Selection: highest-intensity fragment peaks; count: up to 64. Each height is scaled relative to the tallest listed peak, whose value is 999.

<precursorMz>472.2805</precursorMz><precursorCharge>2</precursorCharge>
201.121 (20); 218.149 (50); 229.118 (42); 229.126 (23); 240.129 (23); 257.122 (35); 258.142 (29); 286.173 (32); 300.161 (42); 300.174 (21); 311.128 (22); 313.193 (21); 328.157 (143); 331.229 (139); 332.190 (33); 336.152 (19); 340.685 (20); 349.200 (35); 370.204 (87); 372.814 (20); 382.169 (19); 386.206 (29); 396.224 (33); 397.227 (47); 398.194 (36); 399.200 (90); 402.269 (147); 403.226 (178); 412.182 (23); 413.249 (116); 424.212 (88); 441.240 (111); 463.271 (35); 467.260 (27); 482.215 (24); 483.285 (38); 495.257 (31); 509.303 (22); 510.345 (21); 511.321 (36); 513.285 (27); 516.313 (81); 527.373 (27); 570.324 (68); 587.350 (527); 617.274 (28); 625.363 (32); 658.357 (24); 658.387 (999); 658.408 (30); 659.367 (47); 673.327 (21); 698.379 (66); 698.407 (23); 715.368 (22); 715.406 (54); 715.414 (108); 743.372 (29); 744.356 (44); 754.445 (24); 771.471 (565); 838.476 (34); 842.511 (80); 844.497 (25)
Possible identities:
- TALANAAIAK [99%]
Mods: none; Formula: C41H74N12O13; Precursor mass error: -3.6 ppm; Bond coverage: 7 of 9; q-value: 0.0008; Organism: Caulobacter vibrioides; Neutral mass: 942.546 Da; Order taken from the database: N5-A6, A9-K10
Peak identities:
* 201.121 = y2-NH3
* 218.149 = y2
* 257.122 = internal-ANA
* 286.173 = b3
* 331.229 = y3
* 402.269 = y4
* 463.271 = precursor-H2O 2+
* 570.324 = y6-NH3
* 587.350 = y6
* 658.387 = y7
* 754.445 = y8-NH3
* 771.471 = y8
* 842.511 = y9

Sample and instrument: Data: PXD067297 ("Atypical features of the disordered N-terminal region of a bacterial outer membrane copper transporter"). Species sampled: Caulobacter vibrioides NA1000. Recorded for this sample: strain: NA1000; medium: PYE. Protease for the digest: trypsin. Which instrument? timsTOF Pro.